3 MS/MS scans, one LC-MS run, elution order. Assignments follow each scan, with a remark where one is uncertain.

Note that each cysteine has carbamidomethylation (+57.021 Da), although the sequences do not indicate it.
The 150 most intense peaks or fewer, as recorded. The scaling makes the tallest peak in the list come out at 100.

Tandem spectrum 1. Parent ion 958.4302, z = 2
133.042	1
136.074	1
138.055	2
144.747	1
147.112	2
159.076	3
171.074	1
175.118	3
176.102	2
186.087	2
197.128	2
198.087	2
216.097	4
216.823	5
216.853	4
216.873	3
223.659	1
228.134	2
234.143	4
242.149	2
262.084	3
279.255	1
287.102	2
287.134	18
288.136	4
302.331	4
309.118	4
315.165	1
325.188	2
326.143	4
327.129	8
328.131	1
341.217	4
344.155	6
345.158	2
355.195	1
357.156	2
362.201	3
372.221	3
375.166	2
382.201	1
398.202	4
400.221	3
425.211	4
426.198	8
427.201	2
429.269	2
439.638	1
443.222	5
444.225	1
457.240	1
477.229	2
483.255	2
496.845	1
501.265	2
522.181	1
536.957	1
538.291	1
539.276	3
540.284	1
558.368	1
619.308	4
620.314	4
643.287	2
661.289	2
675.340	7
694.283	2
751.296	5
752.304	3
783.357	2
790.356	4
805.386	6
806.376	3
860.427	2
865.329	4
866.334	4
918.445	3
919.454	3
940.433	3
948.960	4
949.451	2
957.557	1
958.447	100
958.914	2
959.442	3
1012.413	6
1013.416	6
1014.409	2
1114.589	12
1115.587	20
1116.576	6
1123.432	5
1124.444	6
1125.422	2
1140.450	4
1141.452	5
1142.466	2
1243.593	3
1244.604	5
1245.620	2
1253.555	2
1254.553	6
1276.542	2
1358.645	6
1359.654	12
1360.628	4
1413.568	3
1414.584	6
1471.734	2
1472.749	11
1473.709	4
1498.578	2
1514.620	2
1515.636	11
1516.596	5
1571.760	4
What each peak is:
147.112  y(1)
234.143  y(2)
362.201  y(4)
477.229  y(5)
694.283  y(7)
751.296  y(8)
865.329  y(9)
1012.413  y(10)
1140.450  y(11)
1253.555  y(12)
1413.568  y(13)
1514.620  y(14)
159.076  b(2)
287.134  b(3)
400.221  b(4)
501.265  b(5)
661.289  b(6)
1123.432  y(11)-NH3
382.201  b(4)-H2O
483.255  b(5)-H2O
643.287  b(6)-H2O
372.221  a(4)
133.042  immonium C(cam)
288.136  b(3) isotope
752.304  y(8) isotope
866.334  y(9) isotope
1013.416  y(10) isotope
1124.444  y(11)-NH3 isotope
1141.452  y(11) isotope
1254.553  y(12) isotope
1515.636  y(14) isotope
Assignment: TGQITCIQFNGGCDGASK picked at isotope +2
Probability correct: 75%
Other possibilities: TGQITCIQ(deam)FNGGCDGASK picked at isotope +1 20%

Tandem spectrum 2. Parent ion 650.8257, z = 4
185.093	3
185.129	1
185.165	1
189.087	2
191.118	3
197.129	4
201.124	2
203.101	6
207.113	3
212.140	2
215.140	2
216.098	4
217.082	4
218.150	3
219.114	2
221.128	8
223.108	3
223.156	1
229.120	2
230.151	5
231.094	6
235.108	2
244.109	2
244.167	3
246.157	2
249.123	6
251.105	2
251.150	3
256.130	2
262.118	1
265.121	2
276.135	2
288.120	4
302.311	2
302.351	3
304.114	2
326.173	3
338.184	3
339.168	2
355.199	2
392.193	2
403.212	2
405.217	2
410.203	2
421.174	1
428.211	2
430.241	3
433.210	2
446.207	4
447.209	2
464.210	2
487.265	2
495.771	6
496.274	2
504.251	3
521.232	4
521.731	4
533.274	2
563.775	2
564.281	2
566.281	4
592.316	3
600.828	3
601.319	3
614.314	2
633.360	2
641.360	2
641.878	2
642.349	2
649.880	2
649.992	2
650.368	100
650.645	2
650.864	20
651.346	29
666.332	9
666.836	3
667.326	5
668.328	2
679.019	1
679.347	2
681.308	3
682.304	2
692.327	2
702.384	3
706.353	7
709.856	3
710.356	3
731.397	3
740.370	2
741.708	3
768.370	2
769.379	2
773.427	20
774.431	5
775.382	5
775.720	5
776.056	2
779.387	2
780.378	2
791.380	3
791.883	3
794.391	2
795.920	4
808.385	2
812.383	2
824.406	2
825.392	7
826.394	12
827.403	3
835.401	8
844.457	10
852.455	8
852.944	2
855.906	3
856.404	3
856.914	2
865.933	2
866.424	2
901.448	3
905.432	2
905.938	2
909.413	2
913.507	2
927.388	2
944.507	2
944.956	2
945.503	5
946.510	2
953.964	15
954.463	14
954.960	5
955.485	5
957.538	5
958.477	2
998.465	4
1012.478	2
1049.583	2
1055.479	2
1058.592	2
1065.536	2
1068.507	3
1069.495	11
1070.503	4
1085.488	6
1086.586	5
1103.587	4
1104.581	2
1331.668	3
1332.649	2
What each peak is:
218.150  y(2)
592.316  y(5)
495.771  y(8)^2+
1331.668  y(11)
666.332  y(11)^2+
709.856  y(12)^2+
791.380  y(13)^2+
855.906  y(14)^2+
905.432  y(15)^2+
953.964  y(16)^2+
679.019  y(17)^3+
741.708  y(19)^3+
775.382  y(20)^3+
824.406  y(21)^3+
276.135  b(3)
464.210  b(5)
201.124  y(2)-NH3
844.457  y(7)-NH3
487.265  y(8)-NH3^2+
944.956  y(16)-H2O^2+
446.207  b(5)-H2O
326.173  int(PVE)
447.209  b(5)-H2O isotope
496.274  y(8)^2+ isotope
666.836  y(11)^2+ isotope
710.356  y(12)^2+ isotope
775.720  y(20)^3+ isotope
776.056  y(20)^3+ 2nd isotope
791.883  y(13)^2+ isotope
856.404  y(14)^2+ isotope
905.938  y(15)^2+ isotope
954.463  y(16)^2+ isotope
954.960  y(16)^2+ 2nd isotope
Assignment: GAFTSTKPVEYSPEDERIPYNAK picked at isotope +1
Probability correct: 99%
Elemental formula: C116H175N29O39
Calculated monoisotopic mass: 2598.2602 Da

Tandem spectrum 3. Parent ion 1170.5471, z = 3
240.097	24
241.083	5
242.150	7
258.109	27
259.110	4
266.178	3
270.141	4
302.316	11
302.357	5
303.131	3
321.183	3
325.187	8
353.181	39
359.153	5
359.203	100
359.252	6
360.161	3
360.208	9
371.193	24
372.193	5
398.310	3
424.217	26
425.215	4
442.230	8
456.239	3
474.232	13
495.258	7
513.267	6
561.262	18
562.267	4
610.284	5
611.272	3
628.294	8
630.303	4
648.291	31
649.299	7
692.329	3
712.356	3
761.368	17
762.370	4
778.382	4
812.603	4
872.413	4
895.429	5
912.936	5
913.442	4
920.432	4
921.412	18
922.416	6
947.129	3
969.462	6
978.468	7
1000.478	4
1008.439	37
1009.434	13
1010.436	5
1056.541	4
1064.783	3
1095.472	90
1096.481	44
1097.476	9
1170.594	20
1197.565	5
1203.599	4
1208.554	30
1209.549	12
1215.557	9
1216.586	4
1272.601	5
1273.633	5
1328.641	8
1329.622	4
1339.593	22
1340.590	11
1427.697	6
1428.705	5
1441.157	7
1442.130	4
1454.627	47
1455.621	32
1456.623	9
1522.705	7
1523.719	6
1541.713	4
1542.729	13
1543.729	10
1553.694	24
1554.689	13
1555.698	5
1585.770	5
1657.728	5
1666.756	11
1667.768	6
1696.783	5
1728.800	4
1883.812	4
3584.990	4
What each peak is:
359.203  y(3)
474.232  y(4)
561.262  y(5)
648.291  y(6)
921.412  y(8)
1008.439  y(9)
1095.472  y(10)
1208.554  y(11)
1339.593  y(12)
1454.627  y(13)
1553.694  y(14)
1666.756  y(15)
1441.157  y(26)^2+
258.109  b(2)
371.193  b(3)
442.230  b(4)
513.267  b(5)
628.294  b(6)
1203.599  b(11)
978.468  b(18)^2+
240.097  b(2)-H2O
241.083  b(2)-NH3
353.181  b(3)-H2O
424.217  b(4)-H2O
495.258  b(5)-H2O
610.284  b(6)-H2O
611.272  b(6)-NH3
1522.705  b(14)-H2O
1696.783  b(16)-H2O
969.462  b(18)-H2O^2+
242.150  int(QL)
303.131  int(SSQ)
360.161  int(DMI)
425.215  int(HLSS)
259.110  b(2) isotope
360.208  y(3) isotope
372.193  b(3) isotope
562.267  y(5) isotope
649.299  y(6) isotope
922.416  y(8) isotope
1009.434  y(9) isotope
1010.436  y(9) 2nd isotope
1096.481  y(10) isotope
1097.476  y(10) 2nd isotope
1209.549  y(11) isotope
1340.590  y(12) isotope
1455.621  y(13) isotope
1456.623  y(13) 2nd isotope
1523.719  b(14)-H2O isotope
1554.689  y(14) isotope
1555.698  y(14) 2nd isotope
1667.768  y(15) isotope
Assignment: EQLAADPEVHLSSYSSQLVDMISSCLSSDPSR picked at isotope +1
Probability correct: 99%
Elemental formula: C146H234N40O56S2
Calculated monoisotopic mass: 3507.6134 Da

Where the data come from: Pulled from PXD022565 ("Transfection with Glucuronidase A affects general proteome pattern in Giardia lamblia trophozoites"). Organism: Giardia duodenalis assemblage B. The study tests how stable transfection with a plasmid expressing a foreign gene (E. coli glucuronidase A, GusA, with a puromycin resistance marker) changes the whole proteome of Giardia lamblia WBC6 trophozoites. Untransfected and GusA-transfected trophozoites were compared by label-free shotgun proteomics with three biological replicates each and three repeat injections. Sample details: strain: WBC6; material: trophozoites; genotype: wild type (untransfected); medium: modified TYI-S-33. Proteolytic enzyme: trypsin. Instrument: Q Exactive HF (fragmentation by HCD).